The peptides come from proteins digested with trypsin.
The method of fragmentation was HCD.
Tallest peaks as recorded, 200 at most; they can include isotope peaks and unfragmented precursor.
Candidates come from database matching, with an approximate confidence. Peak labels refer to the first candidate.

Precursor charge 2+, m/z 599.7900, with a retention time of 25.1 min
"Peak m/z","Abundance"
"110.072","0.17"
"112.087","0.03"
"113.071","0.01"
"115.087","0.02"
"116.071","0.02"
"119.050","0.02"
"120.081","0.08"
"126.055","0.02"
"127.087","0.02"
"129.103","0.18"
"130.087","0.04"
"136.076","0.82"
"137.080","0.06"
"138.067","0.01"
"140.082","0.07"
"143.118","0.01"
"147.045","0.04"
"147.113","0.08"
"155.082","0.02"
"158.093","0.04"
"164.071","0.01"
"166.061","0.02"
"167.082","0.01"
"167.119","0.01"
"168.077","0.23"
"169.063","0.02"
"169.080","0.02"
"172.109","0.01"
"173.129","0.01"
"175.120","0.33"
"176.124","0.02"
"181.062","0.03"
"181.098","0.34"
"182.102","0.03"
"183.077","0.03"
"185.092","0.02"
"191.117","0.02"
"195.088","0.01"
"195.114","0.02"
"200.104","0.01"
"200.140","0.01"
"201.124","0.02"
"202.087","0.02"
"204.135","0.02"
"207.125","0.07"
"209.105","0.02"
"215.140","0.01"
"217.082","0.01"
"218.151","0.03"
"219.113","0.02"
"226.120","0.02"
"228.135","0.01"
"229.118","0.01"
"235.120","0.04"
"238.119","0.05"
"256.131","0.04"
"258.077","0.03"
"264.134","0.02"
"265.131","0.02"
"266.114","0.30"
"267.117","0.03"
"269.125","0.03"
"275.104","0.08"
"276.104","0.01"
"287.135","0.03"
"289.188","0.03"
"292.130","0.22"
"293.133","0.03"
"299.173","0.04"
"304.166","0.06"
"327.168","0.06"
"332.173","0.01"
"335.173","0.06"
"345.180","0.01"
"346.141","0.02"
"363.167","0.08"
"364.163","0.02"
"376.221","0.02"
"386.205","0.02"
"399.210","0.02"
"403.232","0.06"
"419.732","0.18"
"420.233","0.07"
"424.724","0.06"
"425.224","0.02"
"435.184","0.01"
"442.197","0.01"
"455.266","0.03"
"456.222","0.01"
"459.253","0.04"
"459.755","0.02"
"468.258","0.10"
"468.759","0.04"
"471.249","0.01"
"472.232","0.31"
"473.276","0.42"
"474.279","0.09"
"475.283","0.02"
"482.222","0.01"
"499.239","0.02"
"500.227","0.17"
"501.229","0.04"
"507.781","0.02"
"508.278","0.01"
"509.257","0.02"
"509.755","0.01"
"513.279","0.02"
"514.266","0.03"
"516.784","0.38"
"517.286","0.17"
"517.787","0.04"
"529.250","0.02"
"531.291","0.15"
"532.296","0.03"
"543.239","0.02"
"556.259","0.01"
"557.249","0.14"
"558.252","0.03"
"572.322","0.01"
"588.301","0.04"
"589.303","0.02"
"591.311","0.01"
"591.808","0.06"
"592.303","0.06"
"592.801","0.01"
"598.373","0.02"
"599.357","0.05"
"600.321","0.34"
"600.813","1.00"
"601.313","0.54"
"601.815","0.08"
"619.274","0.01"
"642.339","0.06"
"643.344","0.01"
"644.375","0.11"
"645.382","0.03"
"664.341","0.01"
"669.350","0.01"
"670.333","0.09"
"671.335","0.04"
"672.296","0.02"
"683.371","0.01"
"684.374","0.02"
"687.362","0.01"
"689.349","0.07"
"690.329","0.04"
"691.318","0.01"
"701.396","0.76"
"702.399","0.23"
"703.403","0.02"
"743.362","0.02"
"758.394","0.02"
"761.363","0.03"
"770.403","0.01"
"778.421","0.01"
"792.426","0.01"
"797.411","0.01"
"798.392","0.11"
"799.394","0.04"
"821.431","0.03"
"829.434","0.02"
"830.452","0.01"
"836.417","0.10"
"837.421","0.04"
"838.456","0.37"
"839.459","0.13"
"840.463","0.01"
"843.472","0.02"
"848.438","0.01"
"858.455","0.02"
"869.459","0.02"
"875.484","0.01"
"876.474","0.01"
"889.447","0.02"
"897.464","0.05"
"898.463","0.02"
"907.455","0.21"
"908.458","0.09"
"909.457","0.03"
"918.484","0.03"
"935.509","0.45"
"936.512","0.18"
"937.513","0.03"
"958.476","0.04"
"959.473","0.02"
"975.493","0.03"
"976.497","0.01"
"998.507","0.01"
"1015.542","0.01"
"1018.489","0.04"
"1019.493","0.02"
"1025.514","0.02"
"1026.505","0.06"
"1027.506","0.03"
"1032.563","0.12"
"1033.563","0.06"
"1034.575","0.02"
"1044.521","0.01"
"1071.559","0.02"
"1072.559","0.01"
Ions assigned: y1 +K (147.11); y2 +A (218.15); y3 +A (289.19); y4 +S (376.22); y5 +P (473.28); y6 +D (588.30); y7 +T (689.35); y7 2+ (345.18); y8 +F (836.42); y9 +A (907.46); b2 +YQ (292.13); b3 +A (363.17); y1-H2O (129.10); y1-NH3 (130.09); y2-H2O (200.14); y2-NH3 (201.12); y5-H2O (455.27); y5-H2O 2+ (228.14); y9-H2O (889.45); y10-NH3 (1018.49); y10-H2O 2+ (509.26); b2-NH3 (275.10); b3-NH3 (346.14); a2 (264.13); a3 (335.17); int(PSA-H2O) (238.12); int(PSA) (256.13); int(PSAA) (327.17); imm(F) (120.08); imm(Y) (136.08); imm(Y) isotope (137.08); b2-NH3 isotope (276.10); b2 isotope (293.13); y5 isotope (474.28); y5 2nd isotope (475.28); y10-H2O 2+ isotope (509.76); y6 isotope (589.30); y8 isotope (837.42); y9 isotope (908.46); y9 2nd isotope (909.46); y10-NH3 isotope (1019.49)
Candidate sequences:
1. YQAFTDPSAAK (prob. 0.99)
Elemental formula: C54H79N13O18
Calculated mass: 1197.5666 Da
Share of listed intensity explained: 24%
Observed mass: 1197.565 Da
Order taken from the database: Y1-Q2